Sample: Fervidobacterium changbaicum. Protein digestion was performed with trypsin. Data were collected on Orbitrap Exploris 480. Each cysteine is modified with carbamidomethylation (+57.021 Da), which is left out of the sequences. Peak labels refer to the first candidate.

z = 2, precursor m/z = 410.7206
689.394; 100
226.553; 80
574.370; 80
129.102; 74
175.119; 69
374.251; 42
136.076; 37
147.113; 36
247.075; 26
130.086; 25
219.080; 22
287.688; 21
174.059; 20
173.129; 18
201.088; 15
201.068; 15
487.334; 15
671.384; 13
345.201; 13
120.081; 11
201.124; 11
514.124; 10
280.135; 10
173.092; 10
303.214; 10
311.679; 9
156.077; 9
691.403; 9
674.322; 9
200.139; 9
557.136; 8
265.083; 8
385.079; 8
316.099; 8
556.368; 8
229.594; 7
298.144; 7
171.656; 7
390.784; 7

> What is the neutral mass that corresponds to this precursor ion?
819.427 Da, obtained as 2 × (m/z − 1.00728).

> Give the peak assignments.
- 175.119: y(1)
- 303.214: y(2)
- 374.251: y(3)
- 487.334: y(4)
- 574.370: y(5)
- 287.688: y(5)^2
- 689.394: y(6)
- 345.201: y(6)^2
- 247.075: b(2)
- 671.384: y(6)-H2O
- 316.099: b(3)-H2O
- 219.080: a(2)
- 173.129: int SL-CO
- 200.139: int AK
- 201.124: int SL

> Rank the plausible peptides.
MDSLAKR
P(correct): 99%

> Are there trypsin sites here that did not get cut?
1, C-terminal to K6.